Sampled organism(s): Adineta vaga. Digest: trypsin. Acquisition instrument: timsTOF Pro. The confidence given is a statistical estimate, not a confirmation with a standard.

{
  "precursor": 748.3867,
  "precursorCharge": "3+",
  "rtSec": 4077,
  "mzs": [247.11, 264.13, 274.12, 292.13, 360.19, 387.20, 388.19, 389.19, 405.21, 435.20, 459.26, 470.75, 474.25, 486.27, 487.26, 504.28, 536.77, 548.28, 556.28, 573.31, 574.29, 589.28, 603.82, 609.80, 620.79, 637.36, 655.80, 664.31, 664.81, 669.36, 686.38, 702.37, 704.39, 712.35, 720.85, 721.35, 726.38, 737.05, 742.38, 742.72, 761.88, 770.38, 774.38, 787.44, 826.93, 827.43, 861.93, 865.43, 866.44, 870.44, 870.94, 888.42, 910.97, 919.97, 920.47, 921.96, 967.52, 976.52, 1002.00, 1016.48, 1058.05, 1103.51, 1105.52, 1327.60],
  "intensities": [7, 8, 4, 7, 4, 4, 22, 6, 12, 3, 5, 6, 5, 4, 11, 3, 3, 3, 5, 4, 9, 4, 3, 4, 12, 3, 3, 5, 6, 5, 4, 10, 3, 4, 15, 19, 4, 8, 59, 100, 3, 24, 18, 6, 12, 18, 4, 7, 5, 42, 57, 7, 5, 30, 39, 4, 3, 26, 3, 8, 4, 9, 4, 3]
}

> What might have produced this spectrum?
QYIVSLVISHSQNPELMER (prob. 99%)

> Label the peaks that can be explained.
264.13: a2
274.12: b2-H2O
292.13: b2
387.20: b3-H2O
388.19: b3-NH3
405.21: b3
435.20: y3
486.27: b4-H2O
487.26: b4-NH3
504.28: b4
548.28: y4
573.31: b5-H2O
574.29: b5-NH3
620.79: y10²⁺
655.80: y11-NH3²⁺
664.31: y11²⁺
664.81: y11²⁺ iso1
669.36: b12-H2O²⁺
686.38: b6-H2O
704.39: b6
720.85: y12²⁺
721.35: y12²⁺ iso1
726.38: b13-H2O²⁺
742.38: precursor-H2O³⁺
742.72: precursor-NH3³⁺
761.88: y13-NH3²⁺
770.38: y13²⁺
774.38: y6
826.93: y14²⁺
827.43: y14²⁺ iso1
861.93: y15-NH3²⁺
870.44: y15²⁺
870.94: y15²⁺ iso1
888.42: y7
910.97: y16-H2O²⁺
919.97: y16²⁺
920.47: y16²⁺ iso1
967.52: y17-H2O²⁺
976.52: y17²⁺
1016.48: y8
1058.05: y18²⁺
1103.51: y9
1327.60: y11